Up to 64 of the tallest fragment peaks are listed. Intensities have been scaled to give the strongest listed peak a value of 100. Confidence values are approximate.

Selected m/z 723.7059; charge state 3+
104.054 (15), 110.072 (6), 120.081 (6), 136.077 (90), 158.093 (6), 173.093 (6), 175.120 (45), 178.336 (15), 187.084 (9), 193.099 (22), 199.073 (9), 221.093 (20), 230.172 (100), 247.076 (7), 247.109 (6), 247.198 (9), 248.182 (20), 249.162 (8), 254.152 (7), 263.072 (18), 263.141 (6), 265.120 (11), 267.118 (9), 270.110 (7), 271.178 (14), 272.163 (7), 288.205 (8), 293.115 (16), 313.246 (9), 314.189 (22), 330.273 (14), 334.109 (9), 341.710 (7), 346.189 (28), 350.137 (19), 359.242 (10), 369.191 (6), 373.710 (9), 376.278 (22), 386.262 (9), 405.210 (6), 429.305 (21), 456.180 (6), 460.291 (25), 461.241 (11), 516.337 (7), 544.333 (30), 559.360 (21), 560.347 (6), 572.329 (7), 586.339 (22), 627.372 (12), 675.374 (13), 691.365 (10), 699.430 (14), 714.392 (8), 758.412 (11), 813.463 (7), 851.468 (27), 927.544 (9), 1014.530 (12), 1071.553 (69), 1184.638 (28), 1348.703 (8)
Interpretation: M[Oxidation]DAK[TMT6plex]MYLGYEYVTAIR
Confidence in the match: probable, 85%
Runners-up: none close
Modifications: oxidation on M1 and a TMT 6/10/11-plex tag on K4
Chemical formula: C95[13C]4H154N21[15N]O28S2
Calculated monoisotopic mass: 2168.0849 Da
Precursor error: +5.1 ppm
Backbone bonds with an ion: 12 of 15
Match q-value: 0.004
Source protein: Serotransferrin (TF, P02787)
Species: Homo sapiens
Neutral mass: 2168.096 Da
Residues the ladder does not order: M1-D2, M5-Y6, E10-Y11
Fragment matches: cleaved tag = 230.172 | imm(Y) = 136.077 | y(9) = 1071.553 | y(1) = 175.120 | internal-DAK[TMT6plex] = 544.333 | b(4)++ = 346.189 | y(10) = 1184.638 | y(7) = 851.468 | y(4) = 460.291 | internal-GY-CO = 193.099 | y(5) = 559.360 | internal-AK[TMT6plex] = 429.305 | internal-GY = 221.093 | internal-GYE = 350.137 | b(2) = 263.072 | internal-YE = 293.115 | imm(M) = 104.054 | y(2)-NH3 = 271.178 | internal-DAK[TMT6plex]M = 675.374 | y(8) = 1014.530 | b(4)-CH4SO = 627.372 | b(5)-CH4SO = 758.412 | internal-YE-CO = 265.120 | y(3) = 359.242 | b(4) = 691.365 | b(2)-CH4SO = 199.073 | b(3) = 334.109 | y(2) = 288.205 | internal-VTA-H2O = 254.152 | b(3)-CH4SO = 270.110 | internal-VTA = 272.163 | internal-YEY = 456.180 | y(1)-NH3 = 158.093 | internal-YV = 263.141 | internal-AK[TMT6plex]M = 560.347 | internal-TA = 173.093

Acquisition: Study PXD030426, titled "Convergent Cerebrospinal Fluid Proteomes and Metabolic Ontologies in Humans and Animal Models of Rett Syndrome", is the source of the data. Species in the dataset: Homo sapiens and Rattus norvegicus. Tissue lysed in 8 M urea Tris buffer with protease and phosphatase inhibitors, trypsin digested overnight, TMT labelled and pooled; analysed on Orbitrap Fusion Lumos. Digestion enzyme: trypsin. Instrument: Orbitrap Fusion Lumos (fragmentation by HCD).